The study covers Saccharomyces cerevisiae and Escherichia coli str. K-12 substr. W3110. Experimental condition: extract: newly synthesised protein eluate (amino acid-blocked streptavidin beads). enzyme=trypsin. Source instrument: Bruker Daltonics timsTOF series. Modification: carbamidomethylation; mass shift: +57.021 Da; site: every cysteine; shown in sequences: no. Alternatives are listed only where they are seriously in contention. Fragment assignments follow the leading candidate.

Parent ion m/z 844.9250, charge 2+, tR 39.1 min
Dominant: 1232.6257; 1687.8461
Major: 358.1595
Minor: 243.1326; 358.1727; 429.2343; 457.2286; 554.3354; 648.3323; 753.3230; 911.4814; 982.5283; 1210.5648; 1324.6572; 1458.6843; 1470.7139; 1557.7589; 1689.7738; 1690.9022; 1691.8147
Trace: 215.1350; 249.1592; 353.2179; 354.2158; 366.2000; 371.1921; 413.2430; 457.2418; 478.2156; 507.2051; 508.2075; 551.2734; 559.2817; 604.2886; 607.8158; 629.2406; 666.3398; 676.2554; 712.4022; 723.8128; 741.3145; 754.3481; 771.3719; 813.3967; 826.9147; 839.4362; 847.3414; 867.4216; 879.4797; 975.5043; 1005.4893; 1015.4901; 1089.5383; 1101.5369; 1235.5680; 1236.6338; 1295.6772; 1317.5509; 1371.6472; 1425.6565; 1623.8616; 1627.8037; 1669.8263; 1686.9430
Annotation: 1232.6257 (y10), 358.1595 (b3), 429.2343 (a4), 1557.7589 (b13), 1470.7139 (b12), 457.2286 (b4), 243.1326 (b2), 1210.5648 (b10), 666.3398 (y11 2+), 559.2817 (y9-H2O 2+), 366.2000 (y3), 215.1350 (a2), 607.8158 (y10-H2O 2+), 754.3481 (PQEQRD internal)
Putative peptide: IEDVPQEQRDIFSL
Estimated confidence: 99%
Chemical formula: C74H117N19O26
Bond coverage: 7 of 13
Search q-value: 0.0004
Taxon: Escherichia coli
Peptide ends: one end was not made by the enzyme